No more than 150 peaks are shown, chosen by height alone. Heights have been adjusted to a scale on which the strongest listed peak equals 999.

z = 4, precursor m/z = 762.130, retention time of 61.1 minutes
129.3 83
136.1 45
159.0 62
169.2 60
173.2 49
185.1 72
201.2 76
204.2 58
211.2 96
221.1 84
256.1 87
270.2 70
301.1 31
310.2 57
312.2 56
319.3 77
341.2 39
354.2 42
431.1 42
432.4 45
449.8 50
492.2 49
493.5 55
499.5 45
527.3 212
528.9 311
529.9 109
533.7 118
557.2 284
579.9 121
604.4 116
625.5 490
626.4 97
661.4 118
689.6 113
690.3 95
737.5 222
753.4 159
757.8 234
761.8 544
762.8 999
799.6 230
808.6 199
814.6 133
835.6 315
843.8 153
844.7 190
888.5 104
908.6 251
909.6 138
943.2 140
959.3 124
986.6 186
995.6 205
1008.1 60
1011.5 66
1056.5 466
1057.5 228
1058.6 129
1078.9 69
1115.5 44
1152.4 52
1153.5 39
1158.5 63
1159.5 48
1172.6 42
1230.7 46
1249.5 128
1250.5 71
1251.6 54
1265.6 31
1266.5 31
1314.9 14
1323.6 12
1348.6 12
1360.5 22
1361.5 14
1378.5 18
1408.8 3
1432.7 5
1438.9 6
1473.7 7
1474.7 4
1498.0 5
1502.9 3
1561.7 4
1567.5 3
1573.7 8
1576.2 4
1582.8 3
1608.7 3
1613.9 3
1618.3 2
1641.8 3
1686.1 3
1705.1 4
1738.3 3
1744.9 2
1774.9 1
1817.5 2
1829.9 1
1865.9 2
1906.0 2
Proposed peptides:
1. SPRDASFHIFPATSTAESSPAANVSVVDGK 0.99
Modified residues: none; Bond coverage: 16 of 29; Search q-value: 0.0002; Taxon: Mus musculus
What each peak is: 185.1 (b_2), 204.2 (y_2), 301.1 (y_3-H2O), 319.3 (y_3), 341.2 (b_3), 449.8 (b_8²⁺), 527.3 (b_5), 528.9 (y_11²⁺), 579.9 (b_10²⁺), 604.4 (y_6), 799.6 (b_15-H2O²⁺), 808.6 (b_15²⁺), 843.8 (b_16²⁺ or b_25³⁺), 888.5 (y_9), 908.6 (b_17²⁺), 943.2 (b_18-H2O²⁺), 959.3 (y_10), 986.6 (b_19-H2O²⁺), 995.6 (b_19²⁺), 1011.5 (b_9), 1056.5 (y_11), 1057.5 (y_11 isotope), 1115.5 (b_22²⁺), 1158.5 (b_10), 1159.5 (b_10 isotope), 1230.7 (y_13), 1314.9 (b_26²⁺)

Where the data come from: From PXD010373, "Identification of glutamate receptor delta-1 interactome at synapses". Sampled organism(s): Mus musculus. Sample details: strain: Swiss; material: brain synaptic membrane fraction; time: postnatal day 15; extract: immunoprecipitation, on-bead tryptic digest. The protease used was trypsin. Spectra from Orbitrap Fusion Lumos, fragmentation method HCD. The fragment scans are low resolution (about ±0.5 m/z).